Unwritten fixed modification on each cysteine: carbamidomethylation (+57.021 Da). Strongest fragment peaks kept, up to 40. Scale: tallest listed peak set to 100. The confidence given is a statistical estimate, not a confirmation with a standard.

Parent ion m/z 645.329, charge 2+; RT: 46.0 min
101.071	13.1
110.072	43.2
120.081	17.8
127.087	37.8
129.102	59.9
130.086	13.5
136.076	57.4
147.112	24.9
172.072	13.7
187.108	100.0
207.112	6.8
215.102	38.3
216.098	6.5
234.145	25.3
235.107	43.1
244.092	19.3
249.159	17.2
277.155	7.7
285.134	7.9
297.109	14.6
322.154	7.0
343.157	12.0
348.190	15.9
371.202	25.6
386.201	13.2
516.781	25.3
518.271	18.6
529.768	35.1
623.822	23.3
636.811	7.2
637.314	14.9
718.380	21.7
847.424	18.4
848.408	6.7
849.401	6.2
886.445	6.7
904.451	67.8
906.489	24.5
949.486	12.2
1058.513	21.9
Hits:
* [Carbamyl]-DVKGESLFHSK, 0.99
Molecular formula: C56H88N16O19
Calculated mass: 1288.6412 Da
Bond coverage: 8 of 10
Protein: Epithelial cell adhesion molecule (EPCAM, P16422)
Species: Homo sapiens
Precursor neutral mass: 1288.643 Da
Order not shown by the fragments: D1-V2, S6-L7
Identified fragments: y8 (904.451); y1-H2O (129.102); Imm-H (110.072); y3 (371.202); y2 (234.145); y9^2 (516.781); y1 (147.112); y6 (718.380); y4 (518.271); y7 (847.424); Imm-F (120.081); int(SLF) (348.190); y1-NH3 (130.086); b3 (386.201); p-NH3^2 (636.811); y8-H2O (886.445)

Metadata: The sample analysed here came from Homo sapiens. Recorded for this sample: strain: LoVo. The digesting enzyme was trypsin. Fragmented by HCD.